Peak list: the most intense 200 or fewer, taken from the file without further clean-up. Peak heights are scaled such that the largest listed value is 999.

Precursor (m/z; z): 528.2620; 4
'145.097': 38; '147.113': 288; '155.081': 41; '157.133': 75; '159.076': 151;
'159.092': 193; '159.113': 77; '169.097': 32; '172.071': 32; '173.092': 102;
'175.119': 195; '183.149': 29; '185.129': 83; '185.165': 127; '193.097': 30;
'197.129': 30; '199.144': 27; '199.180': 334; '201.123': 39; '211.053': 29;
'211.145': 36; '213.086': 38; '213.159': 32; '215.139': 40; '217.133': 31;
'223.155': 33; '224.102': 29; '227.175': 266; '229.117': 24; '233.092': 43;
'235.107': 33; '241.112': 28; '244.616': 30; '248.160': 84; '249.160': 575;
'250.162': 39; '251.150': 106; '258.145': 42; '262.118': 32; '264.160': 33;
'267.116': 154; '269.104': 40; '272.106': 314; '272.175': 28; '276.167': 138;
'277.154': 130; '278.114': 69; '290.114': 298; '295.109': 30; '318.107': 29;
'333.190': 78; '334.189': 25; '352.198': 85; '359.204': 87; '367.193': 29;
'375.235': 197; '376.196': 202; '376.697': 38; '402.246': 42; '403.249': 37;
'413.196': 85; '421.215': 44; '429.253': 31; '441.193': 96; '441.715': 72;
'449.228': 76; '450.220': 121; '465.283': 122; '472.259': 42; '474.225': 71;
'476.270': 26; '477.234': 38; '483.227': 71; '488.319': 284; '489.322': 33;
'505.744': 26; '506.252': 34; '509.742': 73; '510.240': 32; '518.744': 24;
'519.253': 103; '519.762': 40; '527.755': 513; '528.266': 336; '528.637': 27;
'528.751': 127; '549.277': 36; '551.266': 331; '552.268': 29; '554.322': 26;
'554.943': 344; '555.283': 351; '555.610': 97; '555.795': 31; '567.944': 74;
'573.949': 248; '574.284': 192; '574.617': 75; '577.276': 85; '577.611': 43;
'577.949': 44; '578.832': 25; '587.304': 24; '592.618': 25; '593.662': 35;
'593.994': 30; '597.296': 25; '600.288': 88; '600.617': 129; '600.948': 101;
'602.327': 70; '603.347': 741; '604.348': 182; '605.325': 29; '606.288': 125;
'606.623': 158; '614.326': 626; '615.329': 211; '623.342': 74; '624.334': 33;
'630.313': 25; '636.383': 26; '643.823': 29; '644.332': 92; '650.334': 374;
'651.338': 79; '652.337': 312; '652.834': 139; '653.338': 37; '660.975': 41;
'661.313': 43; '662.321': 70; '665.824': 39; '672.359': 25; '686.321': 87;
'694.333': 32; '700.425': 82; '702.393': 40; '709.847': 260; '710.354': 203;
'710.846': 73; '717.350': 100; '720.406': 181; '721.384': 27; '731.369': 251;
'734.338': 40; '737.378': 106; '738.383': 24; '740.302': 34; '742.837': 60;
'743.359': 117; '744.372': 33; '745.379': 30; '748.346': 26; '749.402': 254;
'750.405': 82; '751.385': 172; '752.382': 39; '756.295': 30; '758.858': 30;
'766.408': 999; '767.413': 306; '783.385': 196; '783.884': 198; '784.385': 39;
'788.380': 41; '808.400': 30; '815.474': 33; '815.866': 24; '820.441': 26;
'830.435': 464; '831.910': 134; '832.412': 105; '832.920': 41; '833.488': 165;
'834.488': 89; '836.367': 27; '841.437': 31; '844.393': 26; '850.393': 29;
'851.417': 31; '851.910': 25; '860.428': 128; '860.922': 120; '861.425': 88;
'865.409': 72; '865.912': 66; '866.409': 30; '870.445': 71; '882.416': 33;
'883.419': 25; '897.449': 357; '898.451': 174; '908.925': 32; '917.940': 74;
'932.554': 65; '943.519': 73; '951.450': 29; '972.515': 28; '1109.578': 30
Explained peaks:
147.113 y1
333.190 y2
429.253 y7++
972.515 y8
1109.578 y9
652.337 y11++
709.847 y12++
783.385 y13++
831.910 y14++
554.943 y14+++
860.428 y15++
573.949 y15+++
277.154 b2
643.823 y11-NH3++
851.417 y15-H2O++
908.925 y16-NH3++
249.160 a2
159.092 immonium W
250.162 a2 isotope
574.284 y15+++ isotope
574.617 y15+++ 2nd isotope
652.834 y11++ isotope
653.338 y11++ 2nd isotope
710.354 y12++ isotope
783.884 y13++ isotope
784.385 y13++ 2nd isotope
832.412 y14++ isotope
832.920 y14++ 2nd isotope
860.922 y15++ isotope
861.425 y15++ 2nd isotope
Candidates:
- LYNGPFDGHHDRPVTAWK	0.90
Mods: none | Chemical formula: C97H136N28O26 | Matched intensity: 21% | Cleavages seen: 11 of 17 | Source protein: 3-methyl-2-oxobutanoate dehydrogenase (2-methylpropanoyl-transferring) (Pden_4758, A1BBC5)
Probable second peptide in the scan: ITHLPTGIVVTSSEK (3+), giving b2 215.139, b3 352.198, y4 450.220, b4 465.283, y5 551.266, y6 650.334, b7 720.406, y7 749.402, b8 833.488, b9 932.554

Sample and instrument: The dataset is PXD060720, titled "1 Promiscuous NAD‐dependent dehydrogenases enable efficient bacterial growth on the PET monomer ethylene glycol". Organism: Paracoccus denitrificans SD1. Sample details: material: cells. The protein sample was treated with trypsin for digestion. Run on Orbitrap Exploris 480, fragmented with HCD.